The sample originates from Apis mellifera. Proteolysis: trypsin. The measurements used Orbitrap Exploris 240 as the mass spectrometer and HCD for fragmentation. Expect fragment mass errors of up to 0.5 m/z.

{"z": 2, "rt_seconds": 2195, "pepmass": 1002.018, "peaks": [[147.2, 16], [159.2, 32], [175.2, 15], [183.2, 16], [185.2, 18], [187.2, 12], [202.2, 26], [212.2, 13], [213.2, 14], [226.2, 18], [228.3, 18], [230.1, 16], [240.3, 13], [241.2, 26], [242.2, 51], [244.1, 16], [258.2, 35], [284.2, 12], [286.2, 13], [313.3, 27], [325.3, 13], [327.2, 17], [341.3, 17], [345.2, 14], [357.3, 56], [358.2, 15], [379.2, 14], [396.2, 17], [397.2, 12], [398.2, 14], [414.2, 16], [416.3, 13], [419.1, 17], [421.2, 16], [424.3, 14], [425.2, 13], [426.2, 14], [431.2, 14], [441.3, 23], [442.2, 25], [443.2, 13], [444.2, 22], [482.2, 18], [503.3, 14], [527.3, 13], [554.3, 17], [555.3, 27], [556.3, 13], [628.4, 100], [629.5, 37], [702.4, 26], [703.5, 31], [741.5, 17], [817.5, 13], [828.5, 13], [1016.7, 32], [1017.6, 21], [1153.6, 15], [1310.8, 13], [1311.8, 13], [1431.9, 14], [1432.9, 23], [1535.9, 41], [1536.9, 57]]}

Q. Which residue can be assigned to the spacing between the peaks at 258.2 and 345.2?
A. Peak-to-peak difference 87.0; matches serine (S), residue mass 87.0.

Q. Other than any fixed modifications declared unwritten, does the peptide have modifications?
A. No reportable modification.

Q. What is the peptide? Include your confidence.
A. QESNISNTLSTSLPSSPLK, firm, 99%

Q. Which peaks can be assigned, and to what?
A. 147.2: y1 | 357.3: y3 | 444.2: y4 | 628.4: y6 | 741.5: y7 | 828.5: y8 | 1016.7: y10 | 1431.9: y14 | 258.2: b2 | 345.2: b3 | 242.2: y2-H2O | 426.2: y4-H2O | 241.2: b2-NH3 | 327.2: b3-H2O | 441.3: b4-H2O | 442.2: b4-NH3 | 554.3: b5-H2O | 555.3: b5-NH3 | 230.1: a2 | 431.2: a4 | 358.2: y3 13C | 629.5: y6 13C | 1017.6: y10 13C